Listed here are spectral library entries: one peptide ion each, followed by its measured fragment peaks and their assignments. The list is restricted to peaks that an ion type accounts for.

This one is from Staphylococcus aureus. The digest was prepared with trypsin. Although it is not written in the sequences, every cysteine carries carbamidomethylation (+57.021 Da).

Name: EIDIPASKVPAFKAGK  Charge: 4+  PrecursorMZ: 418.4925
120.081	123	imm(F)
129.102	522	y(1)-18
147.113	75	y(1)
204.134	70	y(2)
215.139	301	a(2)
225.123	175	b(2)-18
256.129	127	internal PAS
275.171	161	y(3)
287.172	63	internal ASK
297.193	47	internal SKV-18
315.202	100	internal SKV
316.165	52	internal PAF
340.150	136	b(3)-18
359.715	370	y(7)^2
384.224	333	internal PASK
386.239	140	y(4)-17
400.908	999	y(12)^3
403.266	82	y(4)
444.261	106	internal PAFK
483.293	308	internal PASKV
515.297	79	internal PAFKA
516.812	128	y(10)^2
550.336	167	y(5)
552.333	202	y(11)^2
591.856	63	y(12)-18^2
600.860	629	y(12)^2
621.374	145	y(6)
718.425	948	y(7)
817.497	207	y(8)
1032.624	92	y(10)
Probability correct: 99%